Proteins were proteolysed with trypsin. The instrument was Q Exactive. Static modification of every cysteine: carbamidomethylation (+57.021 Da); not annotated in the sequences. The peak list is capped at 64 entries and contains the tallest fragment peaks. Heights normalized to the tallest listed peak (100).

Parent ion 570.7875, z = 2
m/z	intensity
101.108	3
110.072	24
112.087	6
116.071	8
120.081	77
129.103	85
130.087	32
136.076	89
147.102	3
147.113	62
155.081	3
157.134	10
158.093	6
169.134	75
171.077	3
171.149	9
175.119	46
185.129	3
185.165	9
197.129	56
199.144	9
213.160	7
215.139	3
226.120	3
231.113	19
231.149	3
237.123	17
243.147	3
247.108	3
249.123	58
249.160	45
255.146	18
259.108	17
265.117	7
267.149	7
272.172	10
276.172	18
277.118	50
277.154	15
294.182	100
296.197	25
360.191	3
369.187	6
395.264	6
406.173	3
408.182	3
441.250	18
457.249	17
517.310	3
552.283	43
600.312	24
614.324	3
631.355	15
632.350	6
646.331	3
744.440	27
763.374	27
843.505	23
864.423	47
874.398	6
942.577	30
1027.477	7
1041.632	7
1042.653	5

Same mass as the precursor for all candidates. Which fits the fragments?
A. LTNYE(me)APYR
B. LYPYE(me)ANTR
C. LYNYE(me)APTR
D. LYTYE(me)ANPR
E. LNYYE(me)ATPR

The peptide is LYTYE(me)ANPR (D).

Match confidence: 0.90
Labelled peaks: [(112.087, "imm. R-NH3"), (136.076, "imm. Y"), (158.093, "y1-NH3"), (175.119, "y1"), (249.160, "a2"), (255.146, "y2-NH3"), (272.172, "y2"), (277.154, "b2"), (360.191, "b3-H2O"), (369.187, "y3-NH3"), (457.249, "y4"), (600.312, "y5"), (763.374, "y6"), (864.423, "y7"), (1027.477, "y8")]